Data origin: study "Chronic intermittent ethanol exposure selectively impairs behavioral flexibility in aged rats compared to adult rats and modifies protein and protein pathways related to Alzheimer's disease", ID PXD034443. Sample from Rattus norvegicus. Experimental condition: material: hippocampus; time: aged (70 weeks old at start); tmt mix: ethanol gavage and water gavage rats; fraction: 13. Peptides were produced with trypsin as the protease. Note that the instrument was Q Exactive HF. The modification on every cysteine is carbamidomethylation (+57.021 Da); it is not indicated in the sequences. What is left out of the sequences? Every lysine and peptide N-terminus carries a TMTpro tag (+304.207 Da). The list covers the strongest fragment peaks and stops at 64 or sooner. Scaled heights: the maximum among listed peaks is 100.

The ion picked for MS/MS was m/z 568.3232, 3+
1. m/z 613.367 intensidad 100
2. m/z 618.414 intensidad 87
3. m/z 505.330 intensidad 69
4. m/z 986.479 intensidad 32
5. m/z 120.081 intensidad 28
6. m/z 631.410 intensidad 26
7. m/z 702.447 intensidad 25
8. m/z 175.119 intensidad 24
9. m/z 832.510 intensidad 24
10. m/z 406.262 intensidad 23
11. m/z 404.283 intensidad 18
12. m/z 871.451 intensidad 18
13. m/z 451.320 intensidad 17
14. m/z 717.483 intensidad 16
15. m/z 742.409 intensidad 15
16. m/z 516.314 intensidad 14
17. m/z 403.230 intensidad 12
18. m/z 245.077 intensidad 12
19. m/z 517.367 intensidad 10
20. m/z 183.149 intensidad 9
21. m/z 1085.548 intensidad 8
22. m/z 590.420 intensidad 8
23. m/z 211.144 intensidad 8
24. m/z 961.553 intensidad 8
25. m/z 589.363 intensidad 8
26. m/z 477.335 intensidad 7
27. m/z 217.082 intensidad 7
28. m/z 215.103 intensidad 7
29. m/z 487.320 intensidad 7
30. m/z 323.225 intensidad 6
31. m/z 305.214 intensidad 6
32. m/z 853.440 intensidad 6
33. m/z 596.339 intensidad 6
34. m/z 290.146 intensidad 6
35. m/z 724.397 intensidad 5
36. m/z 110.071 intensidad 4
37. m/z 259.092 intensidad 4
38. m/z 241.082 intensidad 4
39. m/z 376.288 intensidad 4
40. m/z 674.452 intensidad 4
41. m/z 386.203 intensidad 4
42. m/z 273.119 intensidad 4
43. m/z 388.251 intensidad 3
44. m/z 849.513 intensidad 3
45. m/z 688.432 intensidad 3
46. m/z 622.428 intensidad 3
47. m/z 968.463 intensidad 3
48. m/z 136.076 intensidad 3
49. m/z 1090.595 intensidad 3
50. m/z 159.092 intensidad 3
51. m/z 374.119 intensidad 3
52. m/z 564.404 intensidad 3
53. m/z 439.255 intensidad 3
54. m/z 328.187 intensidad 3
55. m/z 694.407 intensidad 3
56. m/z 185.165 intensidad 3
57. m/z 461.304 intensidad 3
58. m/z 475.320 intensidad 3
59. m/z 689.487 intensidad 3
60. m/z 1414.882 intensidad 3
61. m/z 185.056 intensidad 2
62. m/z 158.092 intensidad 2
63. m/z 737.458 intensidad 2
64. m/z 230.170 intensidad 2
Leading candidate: TVLVDEEPLLDR, 99%
Elemental formula: C69[13C]7H128N16[15N]2O25; Measured neutral mass: 1701.948 Da; Order not shown by the fragments: none
Fragment assignments: 158.092 y1-NH3, 175.119 y1, 183.149 internal-PL-CO, 211.144 internal-PL, 215.103 internal-VD, 217.082 internal-DE-CO, 241.082 internal-EE-H2O, 245.077 internal-DE, 259.092 internal-EE, 273.119 y2-NH3, 290.146 y2, 305.214 intact tag, 328.187 internal-LVD, 374.119 internal-DEE, 386.203 y3-NH3, 403.230 y3, 406.262 b1, 439.255 internal-PLLD, 477.335 a2, 487.320 b2-H2O, 505.330 b2, 516.314 y4, 590.420 a3, 596.339 y5-NH3, 613.367 y5, 618.414 b3, 689.487 a4, 717.483 b4, 724.397 y6-H2O, 742.409 y6, 832.510 b5, 853.440 y7-H2O, 871.451 y7, 961.553 b6, 968.463 y8-H2O, 986.479 y8, 1085.548 y9, 1090.595 b7